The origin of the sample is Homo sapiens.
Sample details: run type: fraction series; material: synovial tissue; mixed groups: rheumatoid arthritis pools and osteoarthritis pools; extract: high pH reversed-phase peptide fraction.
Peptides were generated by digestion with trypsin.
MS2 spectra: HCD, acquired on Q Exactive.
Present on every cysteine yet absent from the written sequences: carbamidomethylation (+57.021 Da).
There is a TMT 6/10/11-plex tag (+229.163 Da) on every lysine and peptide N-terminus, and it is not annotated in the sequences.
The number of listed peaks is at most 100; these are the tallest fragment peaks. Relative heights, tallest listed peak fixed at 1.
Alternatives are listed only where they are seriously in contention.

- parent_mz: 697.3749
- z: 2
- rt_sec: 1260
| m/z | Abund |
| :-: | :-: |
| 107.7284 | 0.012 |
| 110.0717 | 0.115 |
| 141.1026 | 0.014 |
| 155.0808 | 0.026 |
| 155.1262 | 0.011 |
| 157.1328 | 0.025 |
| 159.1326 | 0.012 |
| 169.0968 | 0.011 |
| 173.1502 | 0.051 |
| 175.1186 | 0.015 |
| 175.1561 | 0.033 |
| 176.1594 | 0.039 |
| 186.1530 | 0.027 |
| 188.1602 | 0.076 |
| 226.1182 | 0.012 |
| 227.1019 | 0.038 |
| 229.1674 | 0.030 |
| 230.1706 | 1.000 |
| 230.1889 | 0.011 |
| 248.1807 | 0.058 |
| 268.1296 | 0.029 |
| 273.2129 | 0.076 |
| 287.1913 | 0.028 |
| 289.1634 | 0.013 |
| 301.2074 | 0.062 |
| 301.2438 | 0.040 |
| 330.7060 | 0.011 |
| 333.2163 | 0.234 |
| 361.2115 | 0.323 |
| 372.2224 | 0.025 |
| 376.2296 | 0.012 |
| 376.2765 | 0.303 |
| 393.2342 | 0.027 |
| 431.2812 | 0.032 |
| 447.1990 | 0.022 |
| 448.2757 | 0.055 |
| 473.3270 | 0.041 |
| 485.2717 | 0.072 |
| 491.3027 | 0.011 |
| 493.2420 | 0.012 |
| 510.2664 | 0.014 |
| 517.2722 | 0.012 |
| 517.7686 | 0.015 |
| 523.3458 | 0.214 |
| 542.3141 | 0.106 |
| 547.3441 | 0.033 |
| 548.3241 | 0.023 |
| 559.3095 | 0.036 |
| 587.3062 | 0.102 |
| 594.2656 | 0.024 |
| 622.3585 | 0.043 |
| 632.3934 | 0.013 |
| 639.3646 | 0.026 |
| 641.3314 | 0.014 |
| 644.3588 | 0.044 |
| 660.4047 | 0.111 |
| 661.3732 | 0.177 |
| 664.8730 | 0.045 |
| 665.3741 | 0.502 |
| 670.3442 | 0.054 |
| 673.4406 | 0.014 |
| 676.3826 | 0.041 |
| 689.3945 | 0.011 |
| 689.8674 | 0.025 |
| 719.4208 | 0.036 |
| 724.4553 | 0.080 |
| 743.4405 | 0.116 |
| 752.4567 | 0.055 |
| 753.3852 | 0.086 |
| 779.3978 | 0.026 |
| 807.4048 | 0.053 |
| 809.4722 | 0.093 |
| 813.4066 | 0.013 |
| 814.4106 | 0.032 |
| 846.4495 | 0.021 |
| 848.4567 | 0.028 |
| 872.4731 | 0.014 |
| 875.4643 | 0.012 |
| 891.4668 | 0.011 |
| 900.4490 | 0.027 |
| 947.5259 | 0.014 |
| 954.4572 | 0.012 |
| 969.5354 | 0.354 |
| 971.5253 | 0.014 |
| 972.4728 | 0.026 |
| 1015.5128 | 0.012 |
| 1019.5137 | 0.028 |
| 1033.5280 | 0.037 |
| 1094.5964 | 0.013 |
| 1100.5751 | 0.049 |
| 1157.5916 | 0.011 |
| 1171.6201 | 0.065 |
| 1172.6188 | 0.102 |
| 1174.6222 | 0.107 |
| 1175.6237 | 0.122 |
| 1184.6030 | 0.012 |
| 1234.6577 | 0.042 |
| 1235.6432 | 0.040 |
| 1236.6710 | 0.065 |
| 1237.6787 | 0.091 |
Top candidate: MPEM[Oxidation]HFK [0.95]
PTMs: oxidation on M4 | Molecular formula: C57[13C]8H102N12[15N]2O15S2 | Precursor error: +3.8 ppm | Matched intensity: 55% | Organism: Homo sapiens | Neutral mass: 1392.735 Da | Order not fixed by the main ion series: P2-E3
Fragment ions:
immonium H	110.0717
tag ion	230.1706
a1	333.2163
b1	361.2115
y1	376.2765
y6-CH4SO 2+	485.2717
y6 2+	517.2722
y2	523.3458
a3	559.3095
b3	587.3062
y3	660.4047
precursor-CH4SO 2+	665.3741
b4-CH4SO	670.3442
y4-CH4SO	743.4405
b5-CH4SO	807.4048
y6-CH4SO	969.5354
y6	1033.5280